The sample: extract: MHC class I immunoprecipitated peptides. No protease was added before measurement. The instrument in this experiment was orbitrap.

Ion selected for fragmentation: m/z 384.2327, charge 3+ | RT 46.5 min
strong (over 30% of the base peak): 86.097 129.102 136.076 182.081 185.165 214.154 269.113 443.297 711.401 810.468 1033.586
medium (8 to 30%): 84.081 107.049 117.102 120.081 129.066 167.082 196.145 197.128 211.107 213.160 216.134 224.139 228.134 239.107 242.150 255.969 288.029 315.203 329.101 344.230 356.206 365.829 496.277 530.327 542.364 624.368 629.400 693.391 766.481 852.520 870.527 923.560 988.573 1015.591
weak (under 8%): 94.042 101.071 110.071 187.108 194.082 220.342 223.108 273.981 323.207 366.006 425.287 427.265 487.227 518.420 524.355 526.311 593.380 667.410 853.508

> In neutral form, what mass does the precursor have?
Multiplying (m/z − 1.00728) by 3 gives a neutral mass of 1149.676 Da.

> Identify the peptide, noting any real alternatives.
VQIVSKKVSY
Probability: 99%

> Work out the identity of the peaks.
- imm. Y, 136.076
- y7, 810.468
- y6, 711.401
- imm. L/I, 86.097
- y1, 182.081
- int(QI-CO), 214.154
- int(VSKK), 443.297
- y2, 269.113
- int(IV-CO), 185.165
- y8, 923.560
- b2, 228.134
- y4, 496.277
- int(SK), 216.134
- y5, 624.368
- imm. K-NH3, 84.081
- b2-NH3, 211.107
- b7-NH3, 766.481
- int(QI), 242.150
- int(IV), 213.160
- y6(2+), 356.206
- int(VSK), 315.203
- y6-H2O, 693.391
- int(SKK), 344.230
- imm. Q, 101.071
- int(VS), 187.108
- b3-H2O, 323.207
- y9(2+), 526.311

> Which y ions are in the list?
y1, y2, y4, y5, y6, y7, y8 and y9.

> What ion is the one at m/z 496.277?
m/z 496.277 is assigned as y4, that is, the last 4 residues (KVSY), charge 1+.